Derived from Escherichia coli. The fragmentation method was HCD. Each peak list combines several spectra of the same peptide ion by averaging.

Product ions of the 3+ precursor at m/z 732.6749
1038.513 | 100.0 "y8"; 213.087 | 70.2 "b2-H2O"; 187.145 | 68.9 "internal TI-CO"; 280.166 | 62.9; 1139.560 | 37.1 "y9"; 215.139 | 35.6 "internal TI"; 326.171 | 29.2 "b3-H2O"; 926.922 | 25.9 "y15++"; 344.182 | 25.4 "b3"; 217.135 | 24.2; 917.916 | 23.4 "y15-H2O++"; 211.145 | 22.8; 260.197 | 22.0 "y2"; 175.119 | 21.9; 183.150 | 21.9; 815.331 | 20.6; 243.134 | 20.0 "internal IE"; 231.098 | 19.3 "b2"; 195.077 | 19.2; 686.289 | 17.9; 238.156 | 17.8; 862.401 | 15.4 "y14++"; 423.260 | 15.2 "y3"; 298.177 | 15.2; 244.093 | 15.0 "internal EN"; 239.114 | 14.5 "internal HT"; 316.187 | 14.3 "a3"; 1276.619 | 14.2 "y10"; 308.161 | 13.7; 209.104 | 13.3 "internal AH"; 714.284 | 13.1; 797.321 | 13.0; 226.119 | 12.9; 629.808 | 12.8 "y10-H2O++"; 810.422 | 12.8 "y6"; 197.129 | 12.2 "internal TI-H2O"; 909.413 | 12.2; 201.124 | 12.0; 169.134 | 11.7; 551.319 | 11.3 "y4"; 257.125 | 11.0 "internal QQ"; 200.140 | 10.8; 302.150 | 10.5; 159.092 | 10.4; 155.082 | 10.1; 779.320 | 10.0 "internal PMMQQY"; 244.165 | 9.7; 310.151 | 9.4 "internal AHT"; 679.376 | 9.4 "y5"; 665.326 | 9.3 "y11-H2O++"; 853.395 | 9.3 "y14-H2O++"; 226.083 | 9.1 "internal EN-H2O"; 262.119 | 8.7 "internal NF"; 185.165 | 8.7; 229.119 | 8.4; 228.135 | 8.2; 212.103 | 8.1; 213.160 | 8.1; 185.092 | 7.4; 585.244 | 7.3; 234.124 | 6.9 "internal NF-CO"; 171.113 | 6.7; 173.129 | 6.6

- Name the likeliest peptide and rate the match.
  [Acetyl]-STIENFDAHTPMMQQYLK (99%)

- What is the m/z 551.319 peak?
  m/z 551.319 is identified as y4, representing the last 4 residues (QYLK), charge 1+.

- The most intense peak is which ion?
  The ion y8 gives the peak at m/z 1038.513; it corresponds to the last 8 residues (PMMQQYLK), charge 1+.